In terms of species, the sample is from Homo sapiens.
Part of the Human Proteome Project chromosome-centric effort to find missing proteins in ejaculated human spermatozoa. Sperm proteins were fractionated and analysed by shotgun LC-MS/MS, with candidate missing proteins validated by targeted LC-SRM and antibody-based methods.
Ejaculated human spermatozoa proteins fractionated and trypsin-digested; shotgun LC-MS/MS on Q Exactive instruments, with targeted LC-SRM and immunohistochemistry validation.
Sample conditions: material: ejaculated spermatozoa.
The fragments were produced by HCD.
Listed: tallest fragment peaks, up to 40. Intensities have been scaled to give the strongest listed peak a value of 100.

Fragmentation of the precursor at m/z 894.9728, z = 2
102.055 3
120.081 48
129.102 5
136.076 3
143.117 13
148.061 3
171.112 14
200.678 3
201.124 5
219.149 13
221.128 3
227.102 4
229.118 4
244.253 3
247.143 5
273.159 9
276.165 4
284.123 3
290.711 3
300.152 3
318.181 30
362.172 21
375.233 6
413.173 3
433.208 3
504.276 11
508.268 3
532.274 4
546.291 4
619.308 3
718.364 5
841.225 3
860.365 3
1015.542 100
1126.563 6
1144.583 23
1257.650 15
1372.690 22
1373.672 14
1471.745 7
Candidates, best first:
1. AVFVDLEPTVVDEVRT (firm)
Bonds covered: 11 of 15 | Observed mass: 1787.931 Da | Order taken from the database: A1-V2, P8-V10, R15-T16
Peak annotations:
276.165	y2 +RT
375.233	y3 +V
504.276	y4 +E
619.308	y5 +D
718.364	y6 +V
1015.542	y9 +PTV
508.268	y9(2+)
1144.583	y10 +E
1257.650	y11 +L
1372.690	y12 +D
1471.745	y13 +V
171.112	b2 +AV
318.181	b3 +F
532.274	b5 +VD
102.055	y1-18
1126.563	y10-18
143.117	a2
201.124	internal TV
219.149	internal VF-28
227.102	internal EP
229.118	internal DL
247.143	internal VF
362.172	internal FVD
120.081	imm(F)